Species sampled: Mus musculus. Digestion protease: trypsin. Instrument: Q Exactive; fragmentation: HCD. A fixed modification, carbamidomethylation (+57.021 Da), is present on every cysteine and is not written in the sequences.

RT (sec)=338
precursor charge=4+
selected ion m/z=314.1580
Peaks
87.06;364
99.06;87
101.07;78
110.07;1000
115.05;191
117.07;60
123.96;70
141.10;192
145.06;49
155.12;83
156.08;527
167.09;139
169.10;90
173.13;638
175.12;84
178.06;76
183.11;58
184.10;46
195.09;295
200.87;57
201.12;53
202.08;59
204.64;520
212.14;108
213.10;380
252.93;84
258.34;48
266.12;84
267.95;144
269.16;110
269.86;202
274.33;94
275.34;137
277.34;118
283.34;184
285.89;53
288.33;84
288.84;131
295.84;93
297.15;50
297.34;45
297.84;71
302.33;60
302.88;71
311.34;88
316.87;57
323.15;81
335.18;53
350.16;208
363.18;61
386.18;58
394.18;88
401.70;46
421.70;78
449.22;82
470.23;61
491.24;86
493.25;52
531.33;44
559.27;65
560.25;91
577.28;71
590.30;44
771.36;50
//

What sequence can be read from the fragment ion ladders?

A precursor at m/z 314.1580 with charge 4+ means a neutral mass of 1252.603 Da.

The y series is read from the C-terminus and starts from water plus a proton (19.018):
y1 156.08: +137.06 = H
y2 213.10: +57.02 = G
y3 350.16: +137.06 = H
y4 449.22: +99.06 = V
y5 577.28: +128.06 = Q
y7 771.36: +194.08 = maybe G + H; order not shown
MH+ minus the last y ion: 482.25 = unidentified residues

b ladder, starting at 1.007 for a proton, read from the N-terminus:
b ion 115.05: +114.04 = a gap consistent with N, or G + G
b ion 202.08: +87.03 = S

b 202.08 plus y 771.36 differs from the neutral mass plus two protons by 281.18 = unidentified residues

These singly charged ions give only part of the sequence: [gap 114.04]S[gap 281.18][gap 194.08]QVHGH.

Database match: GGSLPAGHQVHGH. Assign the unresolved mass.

- GG: calculated 114.043, observed 114.04
- LPA: calculated 281.174, observed 281.18
- GH: calculated 194.080, observed 194.08
Calculated mass 1252.606 Da; observed 1252.603 Da.

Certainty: confident
Fragment annotation: 87.06 -> a2 | 101.07 -> imm Q | 110.07 -> imm H | 115.05 -> b2 | 156.08 -> y1 | 195.09 -> y2-18 | 202.08 -> b3 | 213.10 -> y2 | 266.12 -> internal AGH | 297.15 -> b4-18 | 323.15 -> internal GHQ | 350.16 -> y3 | 363.18 -> internal PAGH | 386.18 -> y7^2+ | 394.18 -> internal AGHQ | 421.70 -> y8^2+ | 449.22 -> y4 | 470.23 -> y9^2+ | 491.24 -> internal PAGHQ | 560.25 -> y5-17 | 577.28 -> y5 | 590.30 -> internal PAGHQV | 771.36 -> y7